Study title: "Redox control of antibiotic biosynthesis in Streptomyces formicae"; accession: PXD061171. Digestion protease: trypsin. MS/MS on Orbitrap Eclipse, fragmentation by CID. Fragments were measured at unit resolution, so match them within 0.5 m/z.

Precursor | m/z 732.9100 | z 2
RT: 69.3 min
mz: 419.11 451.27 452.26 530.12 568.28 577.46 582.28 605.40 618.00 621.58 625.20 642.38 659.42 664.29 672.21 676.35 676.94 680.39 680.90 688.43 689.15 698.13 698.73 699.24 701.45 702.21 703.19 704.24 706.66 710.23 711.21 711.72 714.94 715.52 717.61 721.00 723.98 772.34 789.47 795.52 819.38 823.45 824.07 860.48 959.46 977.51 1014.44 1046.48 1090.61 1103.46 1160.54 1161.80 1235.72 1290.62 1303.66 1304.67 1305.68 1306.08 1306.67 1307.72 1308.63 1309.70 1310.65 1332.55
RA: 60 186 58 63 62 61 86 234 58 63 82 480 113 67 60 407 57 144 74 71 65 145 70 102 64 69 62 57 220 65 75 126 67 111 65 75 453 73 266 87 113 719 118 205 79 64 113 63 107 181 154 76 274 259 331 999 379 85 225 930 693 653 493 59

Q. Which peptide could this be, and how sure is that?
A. [TMTpro]-GGSVAFPGLAER
Reliability: very strong

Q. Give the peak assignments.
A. 419.11 -> b_2 | 577.46 -> a_4 | 605.40 -> b_4 | 642.38 -> y_6 | 659.42 -> b_5-NH3 | 676.35 -> b_5 | 723.98 -> precursor-H2O²⁺ | 772.34 -> y_7-NH3 | 789.47 -> y_7 | 795.52 -> a_6 | 823.45 -> b_6 | 860.48 -> y_8 | 977.51 -> b_8 | 1046.48 -> y_10 | 1090.61 -> b_9 | 1103.46 -> y_11 | 1161.80 -> b_10 | 1290.62 -> b_11